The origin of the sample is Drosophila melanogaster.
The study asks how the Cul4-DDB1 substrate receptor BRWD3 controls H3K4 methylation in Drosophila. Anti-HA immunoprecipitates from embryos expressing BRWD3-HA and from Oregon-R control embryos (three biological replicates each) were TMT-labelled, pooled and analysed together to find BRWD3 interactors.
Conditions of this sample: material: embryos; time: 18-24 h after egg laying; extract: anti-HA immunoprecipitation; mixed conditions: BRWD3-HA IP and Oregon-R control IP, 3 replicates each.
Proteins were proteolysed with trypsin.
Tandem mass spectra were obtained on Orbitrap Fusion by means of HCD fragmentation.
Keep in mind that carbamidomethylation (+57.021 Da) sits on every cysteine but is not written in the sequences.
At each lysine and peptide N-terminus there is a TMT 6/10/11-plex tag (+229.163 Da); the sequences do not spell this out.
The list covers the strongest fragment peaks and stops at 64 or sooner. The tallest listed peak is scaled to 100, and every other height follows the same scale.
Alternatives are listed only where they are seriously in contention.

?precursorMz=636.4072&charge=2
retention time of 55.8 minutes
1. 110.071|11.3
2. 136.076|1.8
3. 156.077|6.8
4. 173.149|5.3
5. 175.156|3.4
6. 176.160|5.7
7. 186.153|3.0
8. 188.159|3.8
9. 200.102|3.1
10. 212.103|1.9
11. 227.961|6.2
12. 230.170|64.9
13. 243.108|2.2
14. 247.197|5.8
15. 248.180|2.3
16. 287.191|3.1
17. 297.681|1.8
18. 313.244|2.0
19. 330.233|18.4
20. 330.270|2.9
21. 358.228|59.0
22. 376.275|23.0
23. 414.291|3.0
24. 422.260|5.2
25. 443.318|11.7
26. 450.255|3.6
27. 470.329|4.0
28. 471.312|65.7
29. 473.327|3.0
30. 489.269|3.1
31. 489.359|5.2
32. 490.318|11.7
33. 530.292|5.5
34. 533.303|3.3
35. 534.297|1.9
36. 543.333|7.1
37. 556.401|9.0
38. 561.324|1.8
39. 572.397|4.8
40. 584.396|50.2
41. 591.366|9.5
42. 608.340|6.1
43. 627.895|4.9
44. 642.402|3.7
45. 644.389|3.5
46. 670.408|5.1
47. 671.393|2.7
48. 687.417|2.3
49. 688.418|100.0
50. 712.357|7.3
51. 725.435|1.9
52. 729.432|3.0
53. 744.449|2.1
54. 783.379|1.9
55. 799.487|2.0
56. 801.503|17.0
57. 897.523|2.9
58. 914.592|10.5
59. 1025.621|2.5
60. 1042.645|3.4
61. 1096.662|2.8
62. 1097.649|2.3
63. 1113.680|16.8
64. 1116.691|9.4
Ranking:
  QLLPTNK (0.99)
Modifications: only the fixed ones | Formula: C52[13C]8H104N12[15N]2O15 | Monoisotopic mass: 1270.8015 Da | Error: -1.3 ppm | Bond coverage: 6 of 6 | Protein: Pescadillo homolog (CG4364, Q9VL96) | Organism: Drosophila melanogaster | Precursor neutral mass: 1270.800 Da
Annotation:
230.170  tag ion
330.233  a1
358.228  b1
376.275  y1
443.318  a2
471.312  b2
490.318  y2
556.401  a3
584.396  b3
591.366  y3
627.895  p-NH3 2+
670.408  y4-H2O
671.393  y4-NH3
688.418  y4
801.503  y5
914.592  y6